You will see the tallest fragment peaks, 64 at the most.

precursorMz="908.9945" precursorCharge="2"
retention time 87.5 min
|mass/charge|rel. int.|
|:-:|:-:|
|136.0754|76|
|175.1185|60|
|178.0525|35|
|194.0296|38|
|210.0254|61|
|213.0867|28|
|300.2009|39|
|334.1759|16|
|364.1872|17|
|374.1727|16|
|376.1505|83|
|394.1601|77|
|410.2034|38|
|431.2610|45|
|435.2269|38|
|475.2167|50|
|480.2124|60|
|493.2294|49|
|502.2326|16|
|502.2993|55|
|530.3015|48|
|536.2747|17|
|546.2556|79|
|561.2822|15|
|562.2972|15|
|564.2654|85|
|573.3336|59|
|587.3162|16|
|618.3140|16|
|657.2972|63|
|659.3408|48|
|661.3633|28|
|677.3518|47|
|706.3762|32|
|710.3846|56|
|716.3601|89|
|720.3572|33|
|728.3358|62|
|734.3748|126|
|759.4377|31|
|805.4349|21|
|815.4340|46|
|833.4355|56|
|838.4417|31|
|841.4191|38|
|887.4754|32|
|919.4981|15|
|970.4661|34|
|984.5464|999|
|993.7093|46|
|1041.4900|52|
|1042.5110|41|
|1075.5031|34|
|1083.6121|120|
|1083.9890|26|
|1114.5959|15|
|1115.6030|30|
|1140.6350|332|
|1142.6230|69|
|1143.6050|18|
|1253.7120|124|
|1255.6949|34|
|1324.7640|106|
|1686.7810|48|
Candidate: ETYVALGVPGASVAAGVQK [0.99]
Modifications: none
Molecular formula: C81H133N21O26
Precursor error: +0.8 ppm
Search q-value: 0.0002
Source protein: C-phycocyanin beta subunit (cpcB, Q54714)
Species: Synechocystis sp.
Order taken from the database: E1-Y3, P9-A11, S12-V13, G16-K19
Marked peaks: immonium Y = 136.08, b2-H2O+ = 213.09, int. YVA = 334.18, int. TYV = 364.19, b3-H2O+ = 376.15, b3+ = 394.16, y4+ = 431.26, int. TYVA = 435.23, b4-H2O+ = 475.22, b4+ = 493.23, y5+ = 502.30, a5+ = 536.27, b5-H2O+ = 546.26, b5+ = 564.27, y6+ = 573.33, b6-H2O+ = 659.34, b6+ = 677.35, a7+ = 706.38, b7-H2O+ = 716.36, b7+ = 734.37, y8+ = 759.44, b8-H2O+ = 815.43, b8+ = 833.44, y11+ = 984.55, y12+ = 1083.61, y13+ = 1140.64, y14+ = 1253.71, y15+ = 1324.76

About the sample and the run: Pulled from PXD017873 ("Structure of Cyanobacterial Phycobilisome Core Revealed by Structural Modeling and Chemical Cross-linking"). Sample origin: Synechocystis sp. PCC 6803 substr. GT-S. The sample: treatment: BS3 chemical cross-linking. The digesting enzyme was trypsin. The mass spectrometer used for acquisition was Q Exactive HF.